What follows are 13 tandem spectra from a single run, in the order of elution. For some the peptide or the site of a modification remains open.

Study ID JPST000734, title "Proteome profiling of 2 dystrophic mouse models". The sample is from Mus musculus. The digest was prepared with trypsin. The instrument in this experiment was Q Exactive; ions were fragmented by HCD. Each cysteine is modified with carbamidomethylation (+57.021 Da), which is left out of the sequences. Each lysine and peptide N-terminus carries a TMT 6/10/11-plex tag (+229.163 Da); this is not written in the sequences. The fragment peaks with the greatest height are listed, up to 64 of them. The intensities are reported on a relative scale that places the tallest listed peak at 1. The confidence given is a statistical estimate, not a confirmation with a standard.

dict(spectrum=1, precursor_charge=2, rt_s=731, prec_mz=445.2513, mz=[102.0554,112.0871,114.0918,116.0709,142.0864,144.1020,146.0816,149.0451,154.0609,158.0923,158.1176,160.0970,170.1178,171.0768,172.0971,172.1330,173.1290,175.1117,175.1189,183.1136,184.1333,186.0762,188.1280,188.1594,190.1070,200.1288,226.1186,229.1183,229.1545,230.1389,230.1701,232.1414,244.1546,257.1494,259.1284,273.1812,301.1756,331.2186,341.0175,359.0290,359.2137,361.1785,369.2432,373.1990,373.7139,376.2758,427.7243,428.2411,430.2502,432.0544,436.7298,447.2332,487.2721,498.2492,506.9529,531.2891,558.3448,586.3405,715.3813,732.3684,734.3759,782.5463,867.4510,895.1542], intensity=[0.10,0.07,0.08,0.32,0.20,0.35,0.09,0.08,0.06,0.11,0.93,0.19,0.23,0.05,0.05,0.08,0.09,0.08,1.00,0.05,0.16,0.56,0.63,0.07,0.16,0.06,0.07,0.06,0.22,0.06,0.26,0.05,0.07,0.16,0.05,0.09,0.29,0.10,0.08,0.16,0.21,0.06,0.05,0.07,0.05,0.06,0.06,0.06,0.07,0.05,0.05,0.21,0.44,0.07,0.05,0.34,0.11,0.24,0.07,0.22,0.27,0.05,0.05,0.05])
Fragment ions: no ion series assigned
Best candidate: no peptide assigned

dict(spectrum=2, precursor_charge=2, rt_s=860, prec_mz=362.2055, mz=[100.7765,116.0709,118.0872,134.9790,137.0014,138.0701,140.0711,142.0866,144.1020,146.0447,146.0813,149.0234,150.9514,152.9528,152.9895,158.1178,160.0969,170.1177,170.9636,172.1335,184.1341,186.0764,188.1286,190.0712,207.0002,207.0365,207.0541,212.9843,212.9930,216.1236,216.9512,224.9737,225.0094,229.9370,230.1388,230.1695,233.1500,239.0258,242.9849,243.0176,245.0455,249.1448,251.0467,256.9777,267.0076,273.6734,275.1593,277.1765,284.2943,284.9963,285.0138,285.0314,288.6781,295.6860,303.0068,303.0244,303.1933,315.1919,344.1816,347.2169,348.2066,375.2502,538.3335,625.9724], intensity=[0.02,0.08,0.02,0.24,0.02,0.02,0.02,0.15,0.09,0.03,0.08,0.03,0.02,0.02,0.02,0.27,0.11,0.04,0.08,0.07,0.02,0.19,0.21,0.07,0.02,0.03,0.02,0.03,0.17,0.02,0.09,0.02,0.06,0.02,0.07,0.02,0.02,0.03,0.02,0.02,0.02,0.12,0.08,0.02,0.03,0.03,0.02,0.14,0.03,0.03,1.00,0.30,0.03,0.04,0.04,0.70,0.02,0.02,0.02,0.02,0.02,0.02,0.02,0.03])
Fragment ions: no ion series assigned
Best candidate: unassigned

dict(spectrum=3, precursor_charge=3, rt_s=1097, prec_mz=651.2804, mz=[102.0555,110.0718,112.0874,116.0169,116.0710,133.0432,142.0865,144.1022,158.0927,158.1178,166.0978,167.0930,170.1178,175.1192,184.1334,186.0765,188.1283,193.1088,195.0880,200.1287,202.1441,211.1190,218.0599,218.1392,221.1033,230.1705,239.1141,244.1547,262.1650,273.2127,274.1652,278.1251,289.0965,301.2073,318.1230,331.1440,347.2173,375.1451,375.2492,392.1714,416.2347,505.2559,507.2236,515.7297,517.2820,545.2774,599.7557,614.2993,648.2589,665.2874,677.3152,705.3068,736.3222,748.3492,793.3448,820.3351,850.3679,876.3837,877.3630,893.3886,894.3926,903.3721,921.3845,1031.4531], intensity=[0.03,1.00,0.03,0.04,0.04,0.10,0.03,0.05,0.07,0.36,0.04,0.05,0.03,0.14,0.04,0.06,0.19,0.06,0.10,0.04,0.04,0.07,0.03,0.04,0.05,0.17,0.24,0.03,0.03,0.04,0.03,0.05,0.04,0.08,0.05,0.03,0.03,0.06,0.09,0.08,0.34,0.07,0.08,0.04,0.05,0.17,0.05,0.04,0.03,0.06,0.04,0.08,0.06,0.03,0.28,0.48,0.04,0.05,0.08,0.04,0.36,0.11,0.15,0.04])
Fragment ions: y(1) +R at 175.12; y(3) +GC at 392.17; y(4) +L at 505.26; y(5) +C at 665.29; y(6) +A at 736.32; y(7) +G at 793.34; y(8) +T at 894.39; y(9) +H at 1031.45; b(1) +A at 301.21; b(2) +D at 416.23; b(3) +E at 545.28; b(4) +C at 705.31; b(5) +D at 820.34; b(6) +T at 921.38; y(1)-NH3 at 158.09; y(2)-NH3 at 318.12; y(3)-NH3 at 375.15; y(5)-NH3 at 648.26; y(8)-H2O at 876.38; y(8)-NH3 at 877.36; y(9)-H2O 2+ at 507.22; b(6)-H2O at 903.37; b(9)-H2O 2+ at 599.76; a(1) at 273.21; a(3) at 517.28; a(4) at 677.32; a(6) at 893.39; int TH-CO at 211.12; int GC at 218.06; int TH-H2O at 221.10; int TH at 239.11; int GAC at 289.10; int CLG at 331.14; E immonium at 102.06; H immonium at 110.07; R-NH3 immonium at 112.09; C(cam) immonium at 133.04; whole tag at 230.17
Best candidate: ADECDTHTGACLGCR (prob. 0.99)
Bond coverage: 13 of 14; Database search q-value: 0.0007

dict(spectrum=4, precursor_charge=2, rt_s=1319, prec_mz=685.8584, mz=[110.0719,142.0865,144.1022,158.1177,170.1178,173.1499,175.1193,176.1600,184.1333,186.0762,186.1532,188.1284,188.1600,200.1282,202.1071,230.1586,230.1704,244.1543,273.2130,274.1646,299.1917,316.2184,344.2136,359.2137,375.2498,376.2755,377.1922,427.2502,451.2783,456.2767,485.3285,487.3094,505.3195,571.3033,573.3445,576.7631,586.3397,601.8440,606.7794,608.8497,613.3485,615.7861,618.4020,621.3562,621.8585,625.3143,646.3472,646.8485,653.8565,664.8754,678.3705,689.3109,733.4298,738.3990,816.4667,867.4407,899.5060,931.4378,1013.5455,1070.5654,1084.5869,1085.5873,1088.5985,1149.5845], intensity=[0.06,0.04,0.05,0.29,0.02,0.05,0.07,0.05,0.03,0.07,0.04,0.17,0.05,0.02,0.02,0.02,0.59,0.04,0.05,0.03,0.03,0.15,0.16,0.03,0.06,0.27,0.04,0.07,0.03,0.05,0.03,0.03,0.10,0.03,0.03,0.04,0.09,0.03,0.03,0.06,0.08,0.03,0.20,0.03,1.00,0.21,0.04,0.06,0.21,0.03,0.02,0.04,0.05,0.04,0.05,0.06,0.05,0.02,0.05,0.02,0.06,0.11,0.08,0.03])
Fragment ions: y(1) +K at 376.28; y(2) +E at 505.32; y(3) +I at 618.40; y(4) +D at 733.43; b(1) +N at 344.21; y(2)-H2O at 487.31; y(5)-CH4SO at 816.47; b(2)-CH4SO at 427.25; b(4)-CH4SO at 689.31; b(6)-CH4SO at 931.44; a(1) at 316.22; precursor-CH4SO 2+ at 653.86; whole tag at 230.17
Best candidate: NM(ox)M(ox)DIEK (prob. 0.75); alternatively ECM(ox)SLEK (prob. 0.05)
More than one sequence is compatible with the scan.

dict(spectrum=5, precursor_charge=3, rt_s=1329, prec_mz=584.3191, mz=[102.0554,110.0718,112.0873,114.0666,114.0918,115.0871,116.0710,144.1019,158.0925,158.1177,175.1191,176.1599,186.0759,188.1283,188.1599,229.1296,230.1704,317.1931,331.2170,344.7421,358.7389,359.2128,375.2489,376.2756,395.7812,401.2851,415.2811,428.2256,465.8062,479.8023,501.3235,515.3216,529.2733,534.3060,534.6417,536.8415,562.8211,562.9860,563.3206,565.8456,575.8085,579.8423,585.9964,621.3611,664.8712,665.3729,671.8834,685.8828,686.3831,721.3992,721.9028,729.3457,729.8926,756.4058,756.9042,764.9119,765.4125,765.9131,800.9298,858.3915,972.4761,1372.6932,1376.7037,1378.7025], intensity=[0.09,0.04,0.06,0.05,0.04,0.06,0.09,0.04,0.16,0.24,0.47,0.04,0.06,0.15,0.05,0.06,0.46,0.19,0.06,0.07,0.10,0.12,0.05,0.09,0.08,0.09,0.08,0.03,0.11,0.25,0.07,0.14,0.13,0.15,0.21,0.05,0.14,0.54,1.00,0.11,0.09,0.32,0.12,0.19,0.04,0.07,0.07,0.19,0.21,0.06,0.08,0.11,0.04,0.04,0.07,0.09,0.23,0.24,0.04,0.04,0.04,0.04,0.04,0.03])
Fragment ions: y(1) +R at 175.12; y(3) +AA at 317.19; b(1) +E at 359.21; b(2) 2+ +K at 358.74; b(3) 2+ +L at 415.28; b(4) 2+ +E at 479.80; b(5) 2+ +A at 515.32; b(6) 2+ +E at 579.84; y(1)-NH3 at 158.09; y(2)-NH3 at 229.13; y(4)-H2O at 428.23; y(5)-CH4SO at 529.27; y(8)-CH4SO at 858.39; a(1) at 331.22; precursor-CH4SO 3+ at 562.99; E immonium at 102.06; R-NH3 immonium at 112.09; whole tag at 230.17; precursor-CH4SO 3+ isotope at 563.32
Best candidate: EKLEAEM(ox)EAAR (prob. 0.99)
Bond coverage: 8 of 10; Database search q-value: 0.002

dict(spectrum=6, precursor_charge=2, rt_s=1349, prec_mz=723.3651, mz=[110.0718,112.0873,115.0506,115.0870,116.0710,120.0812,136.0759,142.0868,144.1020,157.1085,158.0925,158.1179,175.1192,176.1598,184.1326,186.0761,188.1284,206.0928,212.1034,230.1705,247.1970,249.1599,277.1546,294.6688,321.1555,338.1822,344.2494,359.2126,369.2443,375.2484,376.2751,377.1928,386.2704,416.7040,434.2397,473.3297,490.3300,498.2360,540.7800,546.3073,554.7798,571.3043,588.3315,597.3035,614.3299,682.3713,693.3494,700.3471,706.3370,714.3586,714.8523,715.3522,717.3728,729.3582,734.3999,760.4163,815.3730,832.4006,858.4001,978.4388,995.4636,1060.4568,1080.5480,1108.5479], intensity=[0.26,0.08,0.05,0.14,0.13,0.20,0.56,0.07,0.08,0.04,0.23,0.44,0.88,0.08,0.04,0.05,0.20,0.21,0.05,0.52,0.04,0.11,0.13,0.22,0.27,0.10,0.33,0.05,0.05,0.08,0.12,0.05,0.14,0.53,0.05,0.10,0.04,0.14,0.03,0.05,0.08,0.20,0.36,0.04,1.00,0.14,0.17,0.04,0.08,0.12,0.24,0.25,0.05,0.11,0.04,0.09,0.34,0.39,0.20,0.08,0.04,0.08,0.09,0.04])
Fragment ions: y(1) +R at 175.12; y(2) +Y at 338.18; y(4) +YL at 614.33; y(5) +D at 729.36; y(6) +E at 858.40; y(8) +SD at 1060.46; b(1) +R at 386.27; b(3) +SD at 588.33; b(4) +E at 717.37; b(5) +D at 832.40; b(5) 2+ at 416.70; b(6) +Y at 995.46; b(6) 2+ at 498.24; b(7) +L at 1108.55; b(7) 2+ at 554.78; y(1)-H2O at 157.11; y(1)-NH3 at 158.09; y(2)-NH3 at 321.16; y(3)-NH3 at 434.24; y(4)-NH3 at 597.30; b(3)-NH3 at 571.30; b(4)-NH3 at 700.35; b(5)-NH3 at 815.37; b(6)-NH3 at 978.44; a(7) at 1080.55; precursor-H2O 2+ at 714.36; precursor-NH3 2+ at 714.85; int YL-CO at 249.16; int YL at 277.15; R-NH3 immonium at 112.09; Y immonium at 136.08; whole tag at 230.17; precursor-NH3 2+ isotope at 715.35
Best candidate: RSDEDYLYR (prob. 0.99)
Bond coverage: 7 of 8; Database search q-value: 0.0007

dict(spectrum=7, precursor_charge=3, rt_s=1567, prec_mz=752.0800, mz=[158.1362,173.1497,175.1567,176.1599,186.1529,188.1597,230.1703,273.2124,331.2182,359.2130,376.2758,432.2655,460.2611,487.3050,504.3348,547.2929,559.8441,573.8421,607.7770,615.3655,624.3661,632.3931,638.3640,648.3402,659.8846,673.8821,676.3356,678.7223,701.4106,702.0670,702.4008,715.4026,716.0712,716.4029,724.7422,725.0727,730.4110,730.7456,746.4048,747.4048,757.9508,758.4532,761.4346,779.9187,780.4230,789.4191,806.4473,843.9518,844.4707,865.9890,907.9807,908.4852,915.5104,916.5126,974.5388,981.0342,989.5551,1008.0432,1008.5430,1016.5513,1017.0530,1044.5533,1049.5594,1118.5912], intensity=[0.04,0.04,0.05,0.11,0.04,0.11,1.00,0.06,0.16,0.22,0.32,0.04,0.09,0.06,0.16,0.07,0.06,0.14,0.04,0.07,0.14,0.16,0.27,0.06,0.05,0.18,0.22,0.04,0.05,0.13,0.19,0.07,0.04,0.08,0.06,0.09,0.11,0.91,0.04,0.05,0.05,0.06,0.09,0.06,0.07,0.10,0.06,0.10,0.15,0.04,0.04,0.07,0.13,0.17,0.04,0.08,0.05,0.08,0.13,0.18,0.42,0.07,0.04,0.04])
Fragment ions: y(1) +K at 376.28; y(2) +Q at 504.33; y(3) +Q at 632.39; y(4) +E at 761.43; b(1) +E at 359.21; b(2) +T at 460.26; b(3) +S at 547.29; b(4) +E at 676.34; b(5) +L at 789.42; b(6) 2+ +K at 573.84; b(7) 2+ +E at 638.36; b(8) 2+ +A at 673.88; b(9) 2+ +M(ox) at 747.40; y(2)-NH3 at 487.31; y(3)-NH3 at 615.37; y(5)-CH4SO at 844.47; y(6)-CH4SO at 915.51; y(7)-CH4SO at 1044.55; a(1) at 331.22; a(2) at 432.27; a(4) at 648.34; precursor-CH4SO 3+ at 730.75; precursor-NH3 3+ at 746.40; whole tag at 230.17
Best candidate: ETSELKEAM(ox)EQQK (prob. 0.99)
Bond coverage: 12 of 12; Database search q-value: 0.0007

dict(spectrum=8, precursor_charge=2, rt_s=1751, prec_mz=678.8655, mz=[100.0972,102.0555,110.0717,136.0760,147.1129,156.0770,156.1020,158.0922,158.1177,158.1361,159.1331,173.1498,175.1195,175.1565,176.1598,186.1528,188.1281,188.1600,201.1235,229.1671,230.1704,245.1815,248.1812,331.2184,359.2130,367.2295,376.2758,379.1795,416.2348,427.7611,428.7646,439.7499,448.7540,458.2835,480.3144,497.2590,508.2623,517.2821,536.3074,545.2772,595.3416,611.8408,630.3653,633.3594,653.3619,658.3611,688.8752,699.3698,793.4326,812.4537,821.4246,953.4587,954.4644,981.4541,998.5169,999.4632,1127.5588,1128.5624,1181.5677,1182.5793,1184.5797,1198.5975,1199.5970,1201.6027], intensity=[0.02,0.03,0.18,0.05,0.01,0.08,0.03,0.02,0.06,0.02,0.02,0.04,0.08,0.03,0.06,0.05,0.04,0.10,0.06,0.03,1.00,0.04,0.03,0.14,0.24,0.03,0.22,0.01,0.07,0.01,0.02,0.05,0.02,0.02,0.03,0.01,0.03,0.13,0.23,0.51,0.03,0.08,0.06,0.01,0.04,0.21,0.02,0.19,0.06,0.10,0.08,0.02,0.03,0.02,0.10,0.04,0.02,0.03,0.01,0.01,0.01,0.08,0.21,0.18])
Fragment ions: y(1) +K at 376.28; y(2) +C at 536.31; y(3) +Y at 699.37; y(4) +I at 812.45; y(6) +GE at 998.52; b(1) +E at 359.21; b(2) +G at 416.23; b(3) +E at 545.28; b(4) +I at 658.36; b(5) +Y at 821.42; b(6) +C at 981.45; a(1) at 331.22; a(3) at 517.28; a(4) at 630.37; a(5) at 793.43; a(6) at 953.46; E immonium at 102.06; Y immonium at 136.08; whole tag at 230.17
Best candidate: EGEIYCK (prob. 0.99)
Bond coverage: 6 of 6; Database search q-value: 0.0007

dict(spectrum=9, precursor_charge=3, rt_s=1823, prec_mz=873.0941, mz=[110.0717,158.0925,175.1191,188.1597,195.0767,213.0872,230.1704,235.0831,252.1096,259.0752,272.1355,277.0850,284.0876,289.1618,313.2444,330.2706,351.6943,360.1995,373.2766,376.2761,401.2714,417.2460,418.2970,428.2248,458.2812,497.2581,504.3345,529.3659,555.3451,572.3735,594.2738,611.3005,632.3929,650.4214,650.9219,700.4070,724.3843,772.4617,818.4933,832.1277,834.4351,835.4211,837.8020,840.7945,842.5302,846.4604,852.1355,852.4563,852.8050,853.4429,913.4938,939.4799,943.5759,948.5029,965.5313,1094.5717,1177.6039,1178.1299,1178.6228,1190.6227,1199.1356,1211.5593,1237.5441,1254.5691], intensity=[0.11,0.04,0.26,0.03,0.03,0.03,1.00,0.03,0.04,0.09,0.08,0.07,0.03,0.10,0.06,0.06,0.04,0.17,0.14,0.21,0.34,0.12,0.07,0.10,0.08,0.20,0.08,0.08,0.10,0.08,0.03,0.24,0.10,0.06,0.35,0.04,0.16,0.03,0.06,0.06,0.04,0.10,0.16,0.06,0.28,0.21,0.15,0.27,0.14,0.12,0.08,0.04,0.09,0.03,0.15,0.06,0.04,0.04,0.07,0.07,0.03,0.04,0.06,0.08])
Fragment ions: no ion series assigned
Best candidate: no confident match

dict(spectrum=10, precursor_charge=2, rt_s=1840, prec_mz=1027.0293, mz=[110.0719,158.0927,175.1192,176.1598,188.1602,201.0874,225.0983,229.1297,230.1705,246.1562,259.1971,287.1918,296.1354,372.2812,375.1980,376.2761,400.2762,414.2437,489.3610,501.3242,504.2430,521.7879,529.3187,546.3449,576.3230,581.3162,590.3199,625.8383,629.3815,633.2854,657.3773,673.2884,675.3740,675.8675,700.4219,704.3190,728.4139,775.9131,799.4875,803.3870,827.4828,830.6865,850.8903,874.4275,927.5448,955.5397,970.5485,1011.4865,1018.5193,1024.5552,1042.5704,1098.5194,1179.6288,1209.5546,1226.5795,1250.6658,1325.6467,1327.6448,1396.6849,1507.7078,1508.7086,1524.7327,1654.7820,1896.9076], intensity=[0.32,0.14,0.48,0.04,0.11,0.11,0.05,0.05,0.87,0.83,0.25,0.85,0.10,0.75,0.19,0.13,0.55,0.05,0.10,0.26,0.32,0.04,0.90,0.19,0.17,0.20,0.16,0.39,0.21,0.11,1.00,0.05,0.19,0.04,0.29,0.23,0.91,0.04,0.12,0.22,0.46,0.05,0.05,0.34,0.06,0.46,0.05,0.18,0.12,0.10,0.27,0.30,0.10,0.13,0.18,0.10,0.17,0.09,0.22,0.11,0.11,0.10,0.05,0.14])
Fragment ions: y(1) +R at 175.12; y(2) +A at 246.16; y(3) +E at 375.20; y(4) +E at 504.24; y(5) +E at 633.29; y(6) +A at 704.32; y(7) +V at 803.39; y(8) +A at 874.43; y(9) +H at 1011.49; y(10) +S at 1098.52; y(11) +Q at 1226.58; y(12) +V at 1325.65; y(13) +A at 1396.68; y(14) +Q at 1524.73; b(1) +G at 287.19; b(2) +I at 400.28; b(3) +E at 529.32; b(4) +Q at 657.38; b(5) +A at 728.41; b(6) +V at 827.48; b(7) +Q at 955.54; b(8) +S at 1042.57; b(9) +H at 1179.63; b(9) 2+ at 590.32; b(10) +A at 1250.67; b(10) 2+ at 625.84; b(11) 2+ +V at 675.37; y(1)-NH3 at 158.09; y(2)-NH3 at 229.13; y(11)-NH3 at 1209.55; y(14)-NH3 at 1507.71; b(8)-H2O at 1024.56; b(9)-H2O 2+ at 581.32; a(1) at 259.20; a(2) at 372.28; a(3) at 501.32; a(4) at 629.38; a(5) at 700.42; a(6) at 799.49; a(7) at 927.54; precursor-NH3 2+ at 1018.52; int AE at 201.09; int SH at 225.10; int SHA at 296.14; H immonium at 110.07; whole tag at 230.17; y(14)-NH3 isotope at 1508.71
Best candidate: GIEQAVQSHAVAEEEAR (prob. 0.99)
Bond coverage: 16 of 16; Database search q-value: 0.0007

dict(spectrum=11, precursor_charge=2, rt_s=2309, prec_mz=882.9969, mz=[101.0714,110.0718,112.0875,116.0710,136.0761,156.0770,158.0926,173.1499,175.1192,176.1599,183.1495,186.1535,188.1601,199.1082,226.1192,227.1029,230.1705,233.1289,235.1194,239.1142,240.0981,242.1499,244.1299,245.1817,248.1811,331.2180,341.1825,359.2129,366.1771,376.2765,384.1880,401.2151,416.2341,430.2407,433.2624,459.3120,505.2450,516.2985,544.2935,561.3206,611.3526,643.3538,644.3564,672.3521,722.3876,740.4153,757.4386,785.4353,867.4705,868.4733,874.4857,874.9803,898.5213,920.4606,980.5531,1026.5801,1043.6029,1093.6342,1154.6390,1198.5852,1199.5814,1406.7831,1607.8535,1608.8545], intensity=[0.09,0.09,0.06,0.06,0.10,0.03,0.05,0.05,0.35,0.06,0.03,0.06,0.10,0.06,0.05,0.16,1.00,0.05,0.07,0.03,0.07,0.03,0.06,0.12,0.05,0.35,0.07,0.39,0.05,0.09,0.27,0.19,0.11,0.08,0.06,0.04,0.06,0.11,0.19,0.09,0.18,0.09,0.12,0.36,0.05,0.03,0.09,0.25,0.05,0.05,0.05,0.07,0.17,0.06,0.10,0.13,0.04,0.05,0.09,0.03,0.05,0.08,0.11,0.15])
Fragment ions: y(1) +R at 175.12; y(3) +PE at 401.22; y(5) +PL at 611.35; y(7) +QQ at 867.47; y(8) +L at 980.55; y(9) +I at 1093.63; y(12) +GQQ at 1406.78; b(1) +E at 359.21; b(2) +G at 416.23; b(3) +Q at 544.29; b(4) +Q at 672.35; b(5) +I at 785.44; b(6) +L at 898.52; b(7) +Q at 1026.58; b(8) +Q at 1154.64; y(1)-NH3 at 158.09; y(3)-NH3 at 384.19; y(6)-NH3 at 722.39; a(1) at 331.22; a(3) at 516.30; a(4) at 644.36; a(5) at 757.44; precursor-NH3 2+ at 874.49; int PE-CO at 199.11; int QP at 226.12; int PE at 227.10; int QI at 242.15; Q immonium at 101.07; R-NH3 immonium at 112.09; whole tag at 230.17; y(7) isotope at 868.47; precursor-NH3 2+ isotope at 874.98
Best candidate: EGQQILQQPLPER (prob. 0.99)
Bond coverage: 10 of 12; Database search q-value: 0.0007

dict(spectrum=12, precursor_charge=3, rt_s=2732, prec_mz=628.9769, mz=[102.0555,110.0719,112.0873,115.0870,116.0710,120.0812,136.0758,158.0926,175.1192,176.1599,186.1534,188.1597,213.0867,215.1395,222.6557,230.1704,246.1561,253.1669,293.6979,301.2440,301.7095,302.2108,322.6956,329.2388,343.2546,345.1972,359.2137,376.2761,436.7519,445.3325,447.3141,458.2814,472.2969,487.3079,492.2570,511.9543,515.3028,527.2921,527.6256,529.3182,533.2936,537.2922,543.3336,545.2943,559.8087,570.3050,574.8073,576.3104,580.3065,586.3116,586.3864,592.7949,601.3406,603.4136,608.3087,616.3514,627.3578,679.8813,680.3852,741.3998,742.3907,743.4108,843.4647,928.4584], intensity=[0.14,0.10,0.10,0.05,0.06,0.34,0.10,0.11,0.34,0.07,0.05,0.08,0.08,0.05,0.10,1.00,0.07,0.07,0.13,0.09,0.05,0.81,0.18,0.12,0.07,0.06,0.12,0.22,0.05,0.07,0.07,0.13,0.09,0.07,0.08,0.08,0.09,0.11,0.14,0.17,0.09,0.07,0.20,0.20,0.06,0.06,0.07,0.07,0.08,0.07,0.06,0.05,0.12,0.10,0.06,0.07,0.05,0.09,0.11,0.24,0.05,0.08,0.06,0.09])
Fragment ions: no ion series assigned
Best candidate: unassigned

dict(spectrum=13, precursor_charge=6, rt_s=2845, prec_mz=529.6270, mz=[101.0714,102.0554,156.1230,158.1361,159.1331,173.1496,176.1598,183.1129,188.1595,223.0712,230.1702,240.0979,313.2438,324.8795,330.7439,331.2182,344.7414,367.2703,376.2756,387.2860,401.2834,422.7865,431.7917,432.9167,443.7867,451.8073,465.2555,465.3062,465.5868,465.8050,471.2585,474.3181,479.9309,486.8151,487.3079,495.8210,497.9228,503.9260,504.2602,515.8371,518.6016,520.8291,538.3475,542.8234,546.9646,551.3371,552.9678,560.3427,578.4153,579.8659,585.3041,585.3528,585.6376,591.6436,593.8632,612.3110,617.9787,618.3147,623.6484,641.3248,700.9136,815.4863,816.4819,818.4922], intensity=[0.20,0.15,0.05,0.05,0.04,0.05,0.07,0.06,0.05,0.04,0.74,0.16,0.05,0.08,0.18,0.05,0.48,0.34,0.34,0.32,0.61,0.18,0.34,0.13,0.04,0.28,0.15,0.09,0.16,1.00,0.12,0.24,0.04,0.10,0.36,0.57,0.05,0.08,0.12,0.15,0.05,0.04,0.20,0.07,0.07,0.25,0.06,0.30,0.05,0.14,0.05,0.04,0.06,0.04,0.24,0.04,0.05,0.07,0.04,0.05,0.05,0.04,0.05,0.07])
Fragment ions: no ion series assigned
Best candidate: unidentified